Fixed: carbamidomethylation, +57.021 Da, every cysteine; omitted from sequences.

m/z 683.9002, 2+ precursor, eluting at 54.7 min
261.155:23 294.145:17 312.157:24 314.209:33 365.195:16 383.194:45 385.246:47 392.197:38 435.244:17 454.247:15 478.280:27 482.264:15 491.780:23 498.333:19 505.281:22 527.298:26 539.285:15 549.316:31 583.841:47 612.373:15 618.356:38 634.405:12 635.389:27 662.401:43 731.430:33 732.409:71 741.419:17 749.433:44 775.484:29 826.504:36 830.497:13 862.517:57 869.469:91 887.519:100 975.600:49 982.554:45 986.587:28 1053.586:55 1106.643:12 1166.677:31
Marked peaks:
261.155,y2
392.197,y3
505.281,y4
732.409,y6
869.469,y7
982.554,y8
491.780,y8(2+)
1053.586,y9
527.298,y9(2+)
1166.677,y10
583.841,y10(2+)
314.209,b3
385.246,b4
498.333,b5
635.389,b6
749.433,b7
862.517,b8
975.600,b9
1106.643,b10
731.430,b7-18
365.195,int LHN
478.280,int LHNL
Interpretation: SIIALHNLIMNK
P(correct): 99%
Mods: none
Molecular formula: C61H107N17O16S
Error: +4.1 ppm
Share of listed intensity explained: 62%
Bond coverage: 9 of 11
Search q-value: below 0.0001
Order not shown by the fragments: S1-I2, N11-K12

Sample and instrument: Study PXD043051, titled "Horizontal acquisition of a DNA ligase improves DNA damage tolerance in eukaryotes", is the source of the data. Origin (species): Adineta vaga. Experimental condition: material: whole animal soluble protein extract. Proteins were digested with trypsin. Analysis was carried out on timsTOF Pro.